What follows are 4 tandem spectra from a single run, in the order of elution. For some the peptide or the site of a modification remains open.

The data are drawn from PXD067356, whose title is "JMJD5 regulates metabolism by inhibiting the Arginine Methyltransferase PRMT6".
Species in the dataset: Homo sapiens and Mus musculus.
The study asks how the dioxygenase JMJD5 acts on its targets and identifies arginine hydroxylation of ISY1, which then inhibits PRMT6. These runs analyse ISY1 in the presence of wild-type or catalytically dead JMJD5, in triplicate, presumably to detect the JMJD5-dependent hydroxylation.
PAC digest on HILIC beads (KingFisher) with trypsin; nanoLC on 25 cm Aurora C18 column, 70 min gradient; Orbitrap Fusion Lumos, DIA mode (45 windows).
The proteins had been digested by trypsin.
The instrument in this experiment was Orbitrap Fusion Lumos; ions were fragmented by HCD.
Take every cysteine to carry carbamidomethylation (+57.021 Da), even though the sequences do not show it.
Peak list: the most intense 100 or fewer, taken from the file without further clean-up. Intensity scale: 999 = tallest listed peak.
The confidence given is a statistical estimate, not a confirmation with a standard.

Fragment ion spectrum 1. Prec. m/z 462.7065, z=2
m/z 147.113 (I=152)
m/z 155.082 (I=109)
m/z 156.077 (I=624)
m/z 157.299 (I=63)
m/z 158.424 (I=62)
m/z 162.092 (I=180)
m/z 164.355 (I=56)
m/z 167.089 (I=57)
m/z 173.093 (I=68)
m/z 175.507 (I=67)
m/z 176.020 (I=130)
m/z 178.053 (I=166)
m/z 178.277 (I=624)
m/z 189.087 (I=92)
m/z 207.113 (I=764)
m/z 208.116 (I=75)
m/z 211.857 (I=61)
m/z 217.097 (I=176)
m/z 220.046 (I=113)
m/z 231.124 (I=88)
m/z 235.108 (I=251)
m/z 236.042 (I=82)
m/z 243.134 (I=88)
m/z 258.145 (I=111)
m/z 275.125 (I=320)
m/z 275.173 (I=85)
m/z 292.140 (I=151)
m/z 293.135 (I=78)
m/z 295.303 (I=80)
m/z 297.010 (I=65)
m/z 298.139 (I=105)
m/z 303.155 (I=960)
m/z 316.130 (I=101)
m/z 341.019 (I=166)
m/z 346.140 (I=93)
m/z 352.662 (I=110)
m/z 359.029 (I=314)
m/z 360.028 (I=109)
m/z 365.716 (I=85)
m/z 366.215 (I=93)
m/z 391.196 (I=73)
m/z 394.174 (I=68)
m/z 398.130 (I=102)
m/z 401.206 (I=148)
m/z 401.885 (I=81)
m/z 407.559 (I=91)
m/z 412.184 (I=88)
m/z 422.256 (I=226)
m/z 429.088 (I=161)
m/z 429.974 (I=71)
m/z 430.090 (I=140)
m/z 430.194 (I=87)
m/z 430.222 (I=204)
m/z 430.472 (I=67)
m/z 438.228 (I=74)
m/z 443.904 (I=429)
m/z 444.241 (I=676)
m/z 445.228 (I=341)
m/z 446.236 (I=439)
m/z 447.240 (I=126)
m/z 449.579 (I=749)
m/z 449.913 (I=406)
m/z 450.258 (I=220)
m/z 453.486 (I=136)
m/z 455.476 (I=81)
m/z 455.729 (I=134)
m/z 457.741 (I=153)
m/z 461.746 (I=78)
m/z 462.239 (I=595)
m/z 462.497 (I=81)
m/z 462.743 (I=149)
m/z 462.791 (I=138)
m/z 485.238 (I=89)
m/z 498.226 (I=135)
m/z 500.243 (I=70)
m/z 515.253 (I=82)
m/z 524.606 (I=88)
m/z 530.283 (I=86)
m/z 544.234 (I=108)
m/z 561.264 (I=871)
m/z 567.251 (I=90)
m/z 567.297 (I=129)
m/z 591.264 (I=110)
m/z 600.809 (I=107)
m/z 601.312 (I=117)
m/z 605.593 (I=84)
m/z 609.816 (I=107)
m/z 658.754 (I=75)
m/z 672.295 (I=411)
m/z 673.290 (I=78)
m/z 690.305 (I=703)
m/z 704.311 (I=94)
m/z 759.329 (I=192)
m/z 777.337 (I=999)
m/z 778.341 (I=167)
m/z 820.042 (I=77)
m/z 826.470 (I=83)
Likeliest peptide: FSEN[+0.9840]GNQK
Confidence in the match: 95%
Annotated peaks: [(147.113, "y1"), (207.113, "a2"), (208.116, "a2 M+1"), (217.097, "b2-18"), (235.108, "b2"), (258.145, "y2-17"), (275.173, "y2"), (346.140, "b3-18"), (446.236, "y4"), (447.240, "y4 M+1"), (544.234, "y5-17"), (561.264, "y5"), (672.295, "y6-18"), (690.305, "y6"), (759.329, "y7-18"), (777.337, "y7"), (778.341, "y7 M+1")]

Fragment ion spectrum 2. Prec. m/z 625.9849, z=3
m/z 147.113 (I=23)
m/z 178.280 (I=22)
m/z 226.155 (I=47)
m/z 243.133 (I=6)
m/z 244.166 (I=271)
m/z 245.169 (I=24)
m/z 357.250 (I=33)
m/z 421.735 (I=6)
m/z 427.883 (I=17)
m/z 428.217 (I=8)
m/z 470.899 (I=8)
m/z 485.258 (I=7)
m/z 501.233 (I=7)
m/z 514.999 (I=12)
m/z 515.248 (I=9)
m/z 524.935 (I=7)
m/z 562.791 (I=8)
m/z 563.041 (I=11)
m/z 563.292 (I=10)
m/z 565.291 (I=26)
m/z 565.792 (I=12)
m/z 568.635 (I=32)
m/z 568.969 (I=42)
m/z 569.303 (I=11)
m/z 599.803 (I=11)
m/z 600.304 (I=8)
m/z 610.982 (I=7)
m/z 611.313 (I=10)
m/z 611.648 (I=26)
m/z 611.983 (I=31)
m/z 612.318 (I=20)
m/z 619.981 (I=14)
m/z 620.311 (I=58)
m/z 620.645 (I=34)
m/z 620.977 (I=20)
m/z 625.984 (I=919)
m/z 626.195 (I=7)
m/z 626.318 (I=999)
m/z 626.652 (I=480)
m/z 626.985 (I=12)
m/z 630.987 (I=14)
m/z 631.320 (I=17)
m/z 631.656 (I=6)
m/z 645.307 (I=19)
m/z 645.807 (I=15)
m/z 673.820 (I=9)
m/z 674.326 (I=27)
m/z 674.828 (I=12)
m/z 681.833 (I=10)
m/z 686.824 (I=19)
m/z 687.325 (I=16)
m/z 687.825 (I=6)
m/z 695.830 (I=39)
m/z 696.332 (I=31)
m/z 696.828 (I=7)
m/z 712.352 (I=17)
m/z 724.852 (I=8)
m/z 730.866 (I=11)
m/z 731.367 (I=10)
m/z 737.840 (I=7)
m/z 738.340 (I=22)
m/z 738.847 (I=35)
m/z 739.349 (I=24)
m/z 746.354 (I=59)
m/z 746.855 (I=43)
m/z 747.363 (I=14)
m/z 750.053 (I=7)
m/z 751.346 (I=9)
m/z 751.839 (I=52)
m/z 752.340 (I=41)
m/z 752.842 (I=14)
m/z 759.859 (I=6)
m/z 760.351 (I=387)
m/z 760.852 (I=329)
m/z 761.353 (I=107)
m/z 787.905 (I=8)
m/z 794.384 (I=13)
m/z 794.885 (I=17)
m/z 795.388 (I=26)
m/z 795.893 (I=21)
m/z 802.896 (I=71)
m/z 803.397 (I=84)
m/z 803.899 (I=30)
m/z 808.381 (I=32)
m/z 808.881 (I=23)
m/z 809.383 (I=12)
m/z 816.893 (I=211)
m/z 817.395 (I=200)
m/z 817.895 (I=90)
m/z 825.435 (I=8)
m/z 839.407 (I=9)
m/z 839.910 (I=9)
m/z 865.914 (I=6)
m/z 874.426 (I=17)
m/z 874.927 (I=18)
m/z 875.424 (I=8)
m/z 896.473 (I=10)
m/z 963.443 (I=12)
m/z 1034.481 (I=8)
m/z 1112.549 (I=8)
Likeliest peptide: [+43.0058]-ERRPFLASECTELPK
Confidence in the match: 70%
Annotated peaks: [(147.113, "y1"), (226.155, "y2-18"), (243.133, "b3^2"), (244.166, "y2"), (245.169, "y2 M+1"), (357.250, "y3"), (421.735, "b6^2"), (485.258, "b3"), (565.291, "b9^2"), (565.792, "b9^2 M+1"), (568.635, "y14^3"), (568.969, "y14^3 M+1"), (569.303, "y14^3 M+2"), (619.981, "prec-18^3"), (620.311, "prec-17^3"), (620.645, "prec-17^3 M+1"), (620.977, "prec-17^3 M+2"), (625.984, "prec^3"), (626.318, "prec^3 M+1"), (626.652, "prec^3 M+2"), (626.985, "prec^3 M+3"), (645.307, "b10^2"), (645.807, "b10^2 M+1"), (686.824, "b11-18^2"), (687.325, "b11-18^2 M+1"), (687.825, "b11-18^2 M+2"), (695.830, "b11^2"), (696.332, "b11^2 M+1"), (696.828, "b11^2 M+2"), (712.352, "b5-17"), (751.346, "b12-18^2"), (751.839, "b12-17^2"), (752.340, "b12-17^2 M+1"), (752.842, "b12-17^2 M+2"), (760.351, "b12^2"), (760.852, "b12^2 M+1"), (761.353, "b12^2 M+2"), (808.381, "b13-17^2"), (808.881, "b13-17^2 M+1"), (809.383, "b13-17^2 M+2"), (816.893, "b13^2"), (817.395, "b13^2 M+1"), (817.895, "b13^2 M+2"), (825.435, "b6-17"), (896.473, "b7-17"), (963.443, "y8"), (1034.481, "y9"), (1112.549, "b9-17")]

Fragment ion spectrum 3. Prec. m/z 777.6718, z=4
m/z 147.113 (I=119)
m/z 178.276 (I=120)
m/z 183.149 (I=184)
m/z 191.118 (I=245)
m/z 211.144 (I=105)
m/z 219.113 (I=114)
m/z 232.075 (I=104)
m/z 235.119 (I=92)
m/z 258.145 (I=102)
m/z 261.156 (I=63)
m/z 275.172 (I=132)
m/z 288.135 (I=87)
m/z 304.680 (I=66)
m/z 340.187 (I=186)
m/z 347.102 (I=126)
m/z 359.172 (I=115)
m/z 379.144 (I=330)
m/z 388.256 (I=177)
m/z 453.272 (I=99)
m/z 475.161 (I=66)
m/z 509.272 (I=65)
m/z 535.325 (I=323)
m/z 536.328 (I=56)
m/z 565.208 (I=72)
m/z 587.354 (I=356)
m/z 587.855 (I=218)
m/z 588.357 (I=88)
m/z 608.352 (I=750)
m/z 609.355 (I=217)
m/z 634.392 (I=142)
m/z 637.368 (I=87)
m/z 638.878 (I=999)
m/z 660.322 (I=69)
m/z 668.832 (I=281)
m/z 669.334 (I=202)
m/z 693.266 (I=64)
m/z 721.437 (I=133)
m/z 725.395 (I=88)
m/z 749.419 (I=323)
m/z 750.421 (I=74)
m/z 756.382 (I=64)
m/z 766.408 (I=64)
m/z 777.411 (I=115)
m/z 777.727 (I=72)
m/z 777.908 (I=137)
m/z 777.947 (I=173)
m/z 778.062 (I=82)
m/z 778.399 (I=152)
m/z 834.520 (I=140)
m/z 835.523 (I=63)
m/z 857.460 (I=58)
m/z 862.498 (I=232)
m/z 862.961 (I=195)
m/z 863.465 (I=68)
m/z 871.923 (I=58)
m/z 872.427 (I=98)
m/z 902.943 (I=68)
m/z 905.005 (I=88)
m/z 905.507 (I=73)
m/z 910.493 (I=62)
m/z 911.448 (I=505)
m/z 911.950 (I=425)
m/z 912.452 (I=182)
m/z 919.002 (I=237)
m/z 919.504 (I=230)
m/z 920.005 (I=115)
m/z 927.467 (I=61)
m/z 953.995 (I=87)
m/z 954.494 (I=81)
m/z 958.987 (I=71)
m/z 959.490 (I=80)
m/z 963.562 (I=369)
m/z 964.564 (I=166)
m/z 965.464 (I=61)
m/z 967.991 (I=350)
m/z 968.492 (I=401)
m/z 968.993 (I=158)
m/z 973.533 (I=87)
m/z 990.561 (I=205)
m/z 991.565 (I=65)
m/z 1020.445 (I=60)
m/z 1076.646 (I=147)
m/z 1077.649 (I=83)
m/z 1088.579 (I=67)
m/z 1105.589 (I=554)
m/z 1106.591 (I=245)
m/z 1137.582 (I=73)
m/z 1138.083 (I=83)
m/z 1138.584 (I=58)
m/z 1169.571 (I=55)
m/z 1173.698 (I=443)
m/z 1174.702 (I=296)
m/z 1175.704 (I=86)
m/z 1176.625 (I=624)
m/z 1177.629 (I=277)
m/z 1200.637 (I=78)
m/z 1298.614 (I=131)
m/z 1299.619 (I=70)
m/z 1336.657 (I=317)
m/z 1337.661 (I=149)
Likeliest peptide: S[+79.9663]LVRQGSFTIEKPSPNIPIELIPHINK
Confidence in the match: 75%
Other contenders: SLVRQGS[+79.9663]FTIEKPSPNIPIELIPHINK (prob. 20%)
Annotated peaks, taking the likeliest candidate: [(147.113, "y1"), (261.156, "y2"), (304.680, "y5^2"), (340.187, "int PIE"), (453.272, "int IPIE"), (509.272, "int PSPNI"), (535.325, "int PNIPI"), (536.328, "int PNIPI M+1"), (587.354, "y10^2"), (587.855, "y10^2 M+1"), (588.357, "y10^2 M+2"), (608.352, "y5"), (609.355, "y5 M+1"), (721.437, "y6"), (834.520, "y7"), (835.523, "y7 M+1"), (857.460, "b8-98"), (902.943, "b16-17^2"), (911.448, "b16^2"), (911.950, "b16^2 M+1"), (912.452, "b16^2 M+2"), (919.002, "b17-98^2"), (919.504, "b17-98^2 M+1"), (920.005, "b17-98^2 M+2"), (958.987, "b17-18^2"), (959.490, "b17-18^2 M+1"), (963.562, "y8"), (964.564, "y8 M+1"), (967.991, "b17^2"), (968.492, "b17^2 M+1"), (968.993, "b17^2 M+2"), (1076.646, "y9"), (1077.649, "y9 M+1"), (1137.582, "b20^2"), (1138.083, "b20^2 M+1"), (1138.584, "b20^2 M+2"), (1169.571, "b10"), (1173.698, "y10"), (1174.702, "y10 M+1"), (1175.704, "y10 M+2"), (1200.637, "b11-98"), (1298.614, "b11"), (1299.619, "b11 M+1")]

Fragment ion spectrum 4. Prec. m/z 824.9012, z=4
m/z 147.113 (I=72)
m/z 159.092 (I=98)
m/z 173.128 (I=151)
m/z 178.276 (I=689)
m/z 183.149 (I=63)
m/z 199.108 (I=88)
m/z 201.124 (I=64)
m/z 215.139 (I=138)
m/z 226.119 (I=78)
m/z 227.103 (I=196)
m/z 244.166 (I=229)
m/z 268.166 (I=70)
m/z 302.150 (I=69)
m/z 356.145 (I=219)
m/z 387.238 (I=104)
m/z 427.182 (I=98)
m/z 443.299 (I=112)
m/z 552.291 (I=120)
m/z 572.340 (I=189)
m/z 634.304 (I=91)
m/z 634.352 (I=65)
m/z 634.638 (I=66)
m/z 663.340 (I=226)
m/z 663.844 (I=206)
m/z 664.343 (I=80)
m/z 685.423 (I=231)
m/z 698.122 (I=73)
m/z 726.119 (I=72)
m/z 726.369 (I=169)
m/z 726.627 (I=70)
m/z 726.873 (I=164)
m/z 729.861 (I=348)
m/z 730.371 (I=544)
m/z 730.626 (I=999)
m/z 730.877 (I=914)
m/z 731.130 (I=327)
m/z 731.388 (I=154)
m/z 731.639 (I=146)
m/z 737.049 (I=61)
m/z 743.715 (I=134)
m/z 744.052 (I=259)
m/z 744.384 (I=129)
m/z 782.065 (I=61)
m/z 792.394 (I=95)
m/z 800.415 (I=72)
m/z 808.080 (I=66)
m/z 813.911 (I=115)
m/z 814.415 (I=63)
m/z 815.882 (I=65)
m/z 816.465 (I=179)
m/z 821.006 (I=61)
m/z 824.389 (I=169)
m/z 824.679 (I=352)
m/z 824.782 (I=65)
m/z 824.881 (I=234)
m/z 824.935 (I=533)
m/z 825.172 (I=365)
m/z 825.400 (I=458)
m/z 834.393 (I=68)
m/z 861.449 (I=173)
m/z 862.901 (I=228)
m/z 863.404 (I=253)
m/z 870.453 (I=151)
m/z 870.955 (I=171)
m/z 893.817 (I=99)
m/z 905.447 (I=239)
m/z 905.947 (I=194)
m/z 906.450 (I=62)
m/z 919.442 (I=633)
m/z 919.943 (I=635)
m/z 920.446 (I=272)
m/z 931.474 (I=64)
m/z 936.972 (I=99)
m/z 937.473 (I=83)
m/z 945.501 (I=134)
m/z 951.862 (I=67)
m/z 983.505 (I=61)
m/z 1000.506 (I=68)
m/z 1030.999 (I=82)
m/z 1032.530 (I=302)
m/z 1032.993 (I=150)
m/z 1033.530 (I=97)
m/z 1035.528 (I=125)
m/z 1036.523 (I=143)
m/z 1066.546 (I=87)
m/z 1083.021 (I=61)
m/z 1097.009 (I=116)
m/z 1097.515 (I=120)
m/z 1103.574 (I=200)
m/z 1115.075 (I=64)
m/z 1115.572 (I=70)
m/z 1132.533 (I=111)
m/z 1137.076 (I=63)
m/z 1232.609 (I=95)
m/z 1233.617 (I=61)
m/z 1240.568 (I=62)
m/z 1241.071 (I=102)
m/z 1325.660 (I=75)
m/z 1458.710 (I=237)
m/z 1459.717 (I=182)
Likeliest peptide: no reliable match